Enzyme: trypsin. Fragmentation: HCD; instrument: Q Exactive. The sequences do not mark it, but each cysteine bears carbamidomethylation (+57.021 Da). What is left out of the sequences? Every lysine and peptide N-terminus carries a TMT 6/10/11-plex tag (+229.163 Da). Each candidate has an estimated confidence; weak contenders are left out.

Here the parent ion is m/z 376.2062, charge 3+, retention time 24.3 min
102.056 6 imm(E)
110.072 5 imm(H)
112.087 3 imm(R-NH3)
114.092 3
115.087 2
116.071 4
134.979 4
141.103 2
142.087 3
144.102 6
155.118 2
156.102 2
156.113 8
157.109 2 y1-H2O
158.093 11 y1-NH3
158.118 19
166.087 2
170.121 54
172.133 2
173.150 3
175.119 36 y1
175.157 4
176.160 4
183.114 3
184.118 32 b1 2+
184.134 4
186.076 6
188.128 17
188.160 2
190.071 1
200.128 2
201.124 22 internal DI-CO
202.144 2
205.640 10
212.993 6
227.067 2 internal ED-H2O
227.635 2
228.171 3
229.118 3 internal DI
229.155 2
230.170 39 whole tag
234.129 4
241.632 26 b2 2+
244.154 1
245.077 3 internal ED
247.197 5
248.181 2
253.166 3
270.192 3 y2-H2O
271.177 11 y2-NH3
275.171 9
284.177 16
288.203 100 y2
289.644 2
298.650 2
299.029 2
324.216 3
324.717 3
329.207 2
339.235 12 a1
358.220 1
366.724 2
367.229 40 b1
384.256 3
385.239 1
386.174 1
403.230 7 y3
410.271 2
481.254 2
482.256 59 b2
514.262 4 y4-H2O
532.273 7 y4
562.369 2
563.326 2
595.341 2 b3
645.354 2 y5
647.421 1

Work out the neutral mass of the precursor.
Neutral mass = 3 × (m/z − 1.00728) = 1125.597 Da.

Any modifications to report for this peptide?
No modifications to list.

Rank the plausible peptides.
1. HDIEDLR (98%)

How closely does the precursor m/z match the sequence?
The error is -1.2 ppm, given a calculated m/z of 376.2067.

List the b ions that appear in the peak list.
b1, b2 and b3.

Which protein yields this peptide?
Centrosomal protein of 85 kDa (Cep85, Q8BMK0), residues 737 to 743.

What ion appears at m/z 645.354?
Identity of m/z 645.354: y5 - the last 5 residues (IEDLR), charge 1+.